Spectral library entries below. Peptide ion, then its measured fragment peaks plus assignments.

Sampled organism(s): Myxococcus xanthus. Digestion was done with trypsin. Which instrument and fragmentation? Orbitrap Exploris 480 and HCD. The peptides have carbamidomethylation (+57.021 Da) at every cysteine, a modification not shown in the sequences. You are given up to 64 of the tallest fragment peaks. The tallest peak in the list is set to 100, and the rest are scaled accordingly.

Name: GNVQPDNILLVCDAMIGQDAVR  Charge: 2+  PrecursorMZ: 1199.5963
271.141, 35 b3; 274.188, 4 y2; 288.166, 15; 327.128, 5 internal-PDN; 345.224, 10 y3;
382.177, 4 b4-NH3; 399.203, 12 b4; 440.213, 16 internal-VQPD; 460.254, 7 y4; 508.476, 4;
525.302, 4; 551.243, 11; 553.294, 11; 645.332, 48 y6; 664.334, 6;
666.383, 15 internal-PDNILL; 673.695, 4; 708.289, 9 b7-NH3; 758.414, 21 y7; 765.445, 8;
804.356, 6; 820.405, 5 b8-H2O; 821.373, 27 b8-NH3; 838.405, 15 b8; 839.422, 8;
889.458, 15 y8; 917.442, 6; 921.945, 4; 924.473, 4; 934.464, 16 b9-NH3;
951.482, 13 b9; 960.494, 21 y9; 1000.497, 26 y18++; 1047.540, 12 b10-NH3; 1048.531, 5;
1055.533, 10 y19-H2O++; 1064.560, 15 b10; 1075.519, 19 y10; 1146.615, 10 b11-NH3; 1163.623, 11;
1181.592, 7; 1190.602, 7 precursor-H2O++; 1235.553, 93 y11; 1237.564, 6; 1242.587, 6;
1334.618, 81 y12; 1357.140, 5; 1447.702, 64 y13; 1449.729, 8; 1560.788, 76 y14;
1562.776, 7; 1673.877, 9 y15; 1753.943, 5; 1787.915, 9 y16; 1788.953, 5;
2000.002, 100 y18
Certainty: 99%

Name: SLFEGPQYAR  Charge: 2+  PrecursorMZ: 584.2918
250.128, 3; 261.161, 2 internal-LF; 277.118, 21 internal-FE; 283.142, 2 internal-GPQ; 303.171, 5;
317.668, 4 y5++; 330.182, 2 b3-H2O; 334.139, 5 internal-FEG; 339.204, 3; 346.179, 6 y6++;
348.191, 9 b3; 356.194, 2; 366.181, 1; 409.220, 6 y3; 418.204, 1;
445.718, 2; 446.219, 3; 449.237, 2 a4; 466.228, 4; 475.231, 3 y8-H2O++;
477.239, 2 b4; 484.234, 7 y8++; 505.238, 1; 520.251, 2 y4-NH3; 522.270, 2;
537.285, 3; 566.281, 1; 575.309, 1; 575.791, 2; 586.292, 1;
617.318, 1; 618.323, 2; 634.330, 25 y5; 648.328, 2; 673.362, 1;
674.338, 3; 683.347, 4; 691.214, 2; 691.351, 100 y6; 733.366, 2;
738.368, 1; 738.865, 2; 739.372, 2; 747.367, 4; 747.879, 2;
753.393, 1; 754.404, 2; 759.396, 3; 778.262, 3; 781.421, 1;
794.377, 2; 802.383, 5 y7-H2O; 804.418, 2; 811.450, 1; 820.393, 57 y7;
822.418, 1; 855.369, 2; 860.431, 2; 898.440, 1; 933.478, 3;
938.472, 1; 949.463, 2; 950.468, 2; 967.462, 58 y8
Certainty: 99%